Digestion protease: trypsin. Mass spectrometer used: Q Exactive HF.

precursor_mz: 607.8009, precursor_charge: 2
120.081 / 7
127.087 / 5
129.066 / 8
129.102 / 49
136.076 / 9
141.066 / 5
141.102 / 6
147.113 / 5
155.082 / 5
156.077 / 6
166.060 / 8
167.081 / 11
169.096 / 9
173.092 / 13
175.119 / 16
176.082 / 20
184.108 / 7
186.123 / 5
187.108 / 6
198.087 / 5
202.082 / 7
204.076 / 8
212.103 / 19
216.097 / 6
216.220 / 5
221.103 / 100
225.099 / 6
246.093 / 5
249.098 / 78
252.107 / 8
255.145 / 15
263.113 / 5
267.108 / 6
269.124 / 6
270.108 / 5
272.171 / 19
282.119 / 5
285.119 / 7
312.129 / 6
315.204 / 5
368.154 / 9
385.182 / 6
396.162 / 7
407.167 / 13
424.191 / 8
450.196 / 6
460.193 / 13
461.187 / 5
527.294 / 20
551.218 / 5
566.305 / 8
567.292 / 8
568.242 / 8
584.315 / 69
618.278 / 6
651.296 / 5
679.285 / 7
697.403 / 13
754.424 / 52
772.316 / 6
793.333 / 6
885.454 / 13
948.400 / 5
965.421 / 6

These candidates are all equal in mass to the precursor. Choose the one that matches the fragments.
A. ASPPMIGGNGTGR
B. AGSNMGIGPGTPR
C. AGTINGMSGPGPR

Selected: B, AGSNMGIGPGTPR.

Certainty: 0.99
Peak labels: 129.07 b2, 175.12 y1, 198.09 b3-H2O, 212.10 internal GPG, 216.10 b3, 255.15 y2-NH3, 272.17 y2, 312.13 b4-H2O, 461.19 b5, 527.29 y5, 566.31 y6-H2O, 567.29 y6-NH3, 584.32 y6, 697.40 y7, 754.42 y8, 885.45 y9